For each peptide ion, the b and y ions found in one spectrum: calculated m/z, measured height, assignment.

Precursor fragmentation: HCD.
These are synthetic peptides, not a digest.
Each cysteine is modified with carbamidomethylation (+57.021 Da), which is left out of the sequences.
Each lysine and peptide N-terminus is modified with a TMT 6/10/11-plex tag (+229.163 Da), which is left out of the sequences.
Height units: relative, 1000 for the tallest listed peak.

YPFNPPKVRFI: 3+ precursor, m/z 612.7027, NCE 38
mz 218.139 intens 20 [y(3)++]
mz 279.170 intens 50 [y(2)+]
mz 393.234 intens 860 [b(1)+]
mz 435.271 intens 40 [y(3)+]
mz 490.286 intens 40 [b(2)+]
mz 494.829 intens 30 [y(6)++]
mz 534.340 intens 60 [y(4)+]
mz 543.355 intens 540 [y(7)++]
mz 600.377 intens 140 [y(8)++]
mz 637.355 intens 280 [b(3)+]
mz 651.884 intens 70 [b(7)++]
mz 673.911 intens 60 [y(9)++]
mz 701.418 intens 60 [b(8)++]
mz 722.437 intens 1000 [y(10)++]
mz 751.398 intens 390 [b(4)+]
mz 891.598 intens 20 [y(5)+]
mz 988.651 intens 140 [y(6)+]
mz 1085.703 intens 280 [y(7)+]
mz 1199.746 intens 70 [y(8)+]

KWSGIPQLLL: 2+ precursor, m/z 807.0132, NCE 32
mz 245.186 intens 40 [y(2)+]
mz 515.826 intens 380 [b(5)++]
mz 564.352 intens 40 [b(6)++]
mz 583.381 intens 120 [y(5)+]
mz 587.428 intens 40 [b(1)+]
mz 628.382 intens 1000 [b(7)++]
mz 684.924 intens 710 [b(8)++]
mz 741.466 intens 210 [b(9)++]
mz 773.507 intens 20 [b(2)+]
mz 860.539 intens 10 [b(3)+]
mz 917.561 intens 80 [b(4)+]
mz 1030.645 intens 260 [b(5)+]
mz 1255.756 intens 30 [b(7)+]
mz 1368.840 intens 10 [b(8)+]

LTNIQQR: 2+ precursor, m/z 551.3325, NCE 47
mz 175.119 intens 590 [y(1)+]
mz 303.178 intens 100 [y(2)+]
mz 343.254 intens 310 [b(1)+]
mz 431.236 intens 70 [y(3)+]
mz 444.302 intens 310 [b(2)+]
mz 544.320 intens 50 [y(4)+]
mz 558.345 intens 1000 [b(3)+]
mz 658.363 intens 60 [y(5)+]
mz 671.429 intens 210 [b(4)+]
mz 759.411 intens 150 [y(6)+]
mz 799.488 intens 80 [b(5)+]

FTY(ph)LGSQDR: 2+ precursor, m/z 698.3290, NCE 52
mz 175.119 intens 1000 [y(1)+]
mz 290.146 intens 110 [y(2)+]
mz 377.239 intens 450 [b(1)+]
mz 418.204 intens 50 [y(3)+]
mz 478.286 intens 440 [b(2)+]
mz 505.237 intens 50 [y(4)+]
mz 562.258 intens 80 [y(5)+]
mz 675.342 intens 70 [y(6)+]
mz 721.316 intens 120 [b(3)+]
mz 834.400 intens 20 [b(4)+]

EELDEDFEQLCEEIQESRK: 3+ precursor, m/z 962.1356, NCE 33
mz 310.208 intens 209 [y(3)++]
mz 359.213 intens 326 [b(1)+]
mz 374.729 intens 23 [y(4)++]
mz 376.276 intens 326 [y(1)+]
mz 438.759 intens 47 [y(5)++]
mz 488.255 intens 442 [b(2)+]
mz 495.301 intens 209 [y(6)++]
mz 532.377 intens 23 [y(2)+]
mz 559.822 intens 163 [y(7)++]
mz 601.339 intens 233 [b(3)+]
mz 619.409 intens 163 [y(3)+]
mz 624.343 intens 70 [y(8)++]
mz 704.359 intens 140 [y(9)++]
mz 716.366 intens 651 [b(4)+]
mz 748.451 intens 70 [y(4)+]
mz 760.901 intens 116 [y(10)++]
mz 824.930 intens 140 [y(11)++]
mz 845.409 intens 209 [b(5)+]
mz 876.510 intens 163 [y(5)+]
mz 889.451 intens 70 [y(12)++]
mz 960.436 intens 1000 [b(6)+]
mz 962.985 intens 186 [y(13)++]
mz 989.594 intens 140 [y(6)+]
mz 1020.499 intens 70 [y(14)++]
mz 1085.020 intens 140 [y(15)++]
mz 1107.504 intens 279 [b(7)+]
mz 1118.637 intens 116 [y(7)+]
mz 1142.534 intens 70 [y(16)++]
mz 1199.076 intens 70 [y(17)++]
mz 1236.547 intens 326 [b(8)+]
mz 1247.679 intens 116 [y(8)+]
mz 1255.066 intens 47 [b(18)++]
mz 1263.597 intens 70 [y(18)++]
mz 1364.605 intens 465 [b(9)+]
mz 1407.710 intens 233 [y(9)+]
mz 1477.690 intens 70 [b(10)+]
mz 1520.794 intens 116 [y(10)+]
mz 1648.853 intens 47 [y(11)+]
mz 1777.895 intens 23 [y(12)+]

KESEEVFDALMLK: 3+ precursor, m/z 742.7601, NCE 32
mz 294.218 intens 10 [b(1)++]
mz 358.739 intens 70 [b(2)++]
mz 376.276 intens 410 [y(1)+]
mz 402.255 intens 30 [b(3)++]
mz 466.776 intens 90 [b(4)++]
mz 489.360 intens 420 [y(2)+]
mz 531.298 intens 350 [b(5)++]
mz 580.832 intens 450 [b(6)++]
mz 620.400 intens 450 [y(3)+]
mz 654.366 intens 270 [b(7)++]
mz 711.879 intens 1000 [b(8)++]
mz 712.389 intens 510 [y(10)++]
mz 733.484 intens 220 [y(4)+]
mz 747.398 intens 900 [b(9)++]
mz 803.940 intens 570 [b(10)++]
mz 869.460 intens 230 [b(11)++]
mz 919.548 intens 190 [y(6)+]
mz 926.002 intens 70 [b(12)++]
mz 932.545 intens 20 [b(4)+]
mz 1061.588 intens 50 [b(5)+]
mz 1066.617 intens 120 [y(7)+]
mz 1160.656 intens 40 [b(6)+]
mz 1165.685 intens 40 [y(8)+]
mz 1294.728 intens 20 [y(9)+]
mz 1422.752 intens 30 [b(8)+]
mz 1493.789 intens 20 [b(9)+]

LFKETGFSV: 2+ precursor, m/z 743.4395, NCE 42
mz 118.086 intens 80 [y(1)+]
mz 205.118 intens 190 [y(2)+]
mz 343.254 intens 1000 [b(1)+]
mz 488.815 intens 510 [b(4)++]
mz 490.323 intens 500 [b(2)+]
mz 539.339 intens 350 [b(5)++]
mz 567.850 intens 550 [b(6)++]
mz 641.384 intens 190 [b(7)++]
mz 684.900 intens 120 [b(8)++]
mz 976.623 intens 100 [b(4)+]
mz 996.556 intens 170 [y(7)+]
mz 1143.625 intens 130 [y(8)+]

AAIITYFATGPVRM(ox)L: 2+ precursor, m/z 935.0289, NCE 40
mz 301.207 intens 620 [b(1)+]
mz 372.244 intens 1000 [b(2)+]
mz 485.328 intens 770 [b(3)+]
mz 598.413 intens 330 [b(4)+]
mz 699.460 intens 290 [b(5)+]
mz 795.964 intens 50 [b(13)++]
mz 862.524 intens 160 [b(6)+]
mz 1009.592 intens 110 [b(7)+]
mz 1080.629 intens 70 [b(8)+]
mz 1181.677 intens 40 [b(9)+]
mz 1238.698 intens 20 [b(10)+]
mz 1434.819 intens 60 [b(12)+]

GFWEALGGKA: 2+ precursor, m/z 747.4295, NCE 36
mz 287.192 intens 440 [b(1)+]
mz 434.260 intens 710 [b(2)+]
mz 447.313 intens 180 [y(2)+]
mz 504.334 intens 250 [y(3)+]
mz 561.356 intens 1000 [y(4)+]
mz 620.339 intens 390 [b(3)+]
mz 674.440 intens 570 [y(5)+]
mz 702.906 intens 370 [b(9)++]
mz 745.477 intens 760 [y(6)+]
mz 749.382 intens 890 [b(4)+]
mz 820.419 intens 680 [b(5)+]
mz 874.520 intens 380 [y(7)+]
mz 933.503 intens 340 [b(6)+]
mz 990.525 intens 170 [b(7)+]
mz 1047.546 intens 50 [b(8)+]
mz 1060.599 intens 220 [y(8)+]
mz 1207.667 intens 90 [y(9)+]

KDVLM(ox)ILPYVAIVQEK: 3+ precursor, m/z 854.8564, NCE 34
mz 351.731 intens 70 [b(2)++]
mz 376.276 intens 130 [y(1)+]
mz 401.265 intens 20 [b(3)++]
mz 457.807 intens 80 [b(4)++]
mz 505.318 intens 120 [y(2)+]
mz 531.325 intens 490 [b(5)++]
mz 587.867 intens 690 [b(6)++]
mz 633.377 intens 250 [y(3)+]
mz 638.379 intens 60 [y(9)++]
mz 644.409 intens 1000 [b(7)++]
mz 692.936 intens 50 [b(8)++]
mz 694.921 intens 20 [y(10)++]
mz 702.455 intens 20 [b(2)+]
mz 732.445 intens 270 [y(4)+]
mz 774.467 intens 120 [b(9)++]
mz 801.523 intens 20 [b(3)+]
mz 824.001 intens 100 [b(10)++]
mz 859.520 intens 160 [b(11)++]
mz 914.608 intens 20 [b(4)+]
mz 916.062 intens 30 [b(12)++]
mz 916.567 intens 200 [y(6)+]
mz 1015.635 intens 60 [y(7)+]
mz 1061.643 intens 20 [b(5)+]
mz 1174.727 intens 30 [b(6)+]
mz 1178.698 intens 20 [y(8)+]
mz 1275.751 intens 230 [y(9)+]
mz 1287.811 intens 80 [b(7)+]
mz 1388.835 intens 10 [y(10)+]

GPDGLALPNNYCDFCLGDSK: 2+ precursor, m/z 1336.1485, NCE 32
mz 287.192 intens 70 [b(1)+]
mz 376.276 intens 120 [y(1)+]
mz 384.244 intens 10 [b(2)+]
mz 463.308 intens 760 [y(2)+]
mz 499.271 intens 970 [b(3)+]
mz 556.293 intens 90 [b(4)+]
mz 578.335 intens 60 [y(3)+]
mz 635.356 intens 210 [y(4)+]
mz 669.377 intens 300 [b(5)+]
mz 740.414 intens 660 [b(6)+]
mz 748.440 intens 100 [y(5)+]
mz 853.498 intens 1000 [b(7)+]
mz 908.471 intens 110 [y(6)+]
mz 909.903 intens 40 [y(13)++]
mz 950.551 intens 20 [b(8)+]
mz 1055.539 intens 260 [y(7)+]
mz 1064.594 intens 40 [b(9)+]
mz 1170.566 intens 40 [y(8)+]
mz 1178.637 intens 40 [b(10)+]
mz 1193.056 intens 20 [y(19)++]
mz 1330.597 intens 70 [y(9)+]
mz 1341.700 intens 20 [b(11)+]
mz 1493.660 intens 30 [y(10)+]
mz 1501.731 intens 10 [b(12)+]
mz 1607.703 intens 10 [y(11)+]
mz 1616.758 intens 40 [b(13)+]
mz 1818.799 intens 90 [y(13)+]

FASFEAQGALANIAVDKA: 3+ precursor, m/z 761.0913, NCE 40
mz 377.239 intens 90 [b(1)+]
mz 447.313 intens 800 [y(2)+]
mz 448.276 intens 150 [b(2)+]
mz 535.308 intens 240 [b(3)+]
mz 562.340 intens 410 [y(3)+]
mz 661.408 intens 400 [y(4)+]
mz 682.376 intens 440 [b(4)+]
mz 732.445 intens 750 [y(5)+]
mz 811.419 intens 1000 [b(5)+]
mz 845.529 intens 110 [y(6)+]
mz 882.456 intens 420 [b(6)+]
mz 959.572 intens 160 [y(7)+]
mz 1010.514 intens 160 [b(7)+]
mz 1030.609 intens 110 [y(8)+]
mz 1067.536 intens 260 [b(8)+]
mz 1138.573 intens 260 [b(9)+]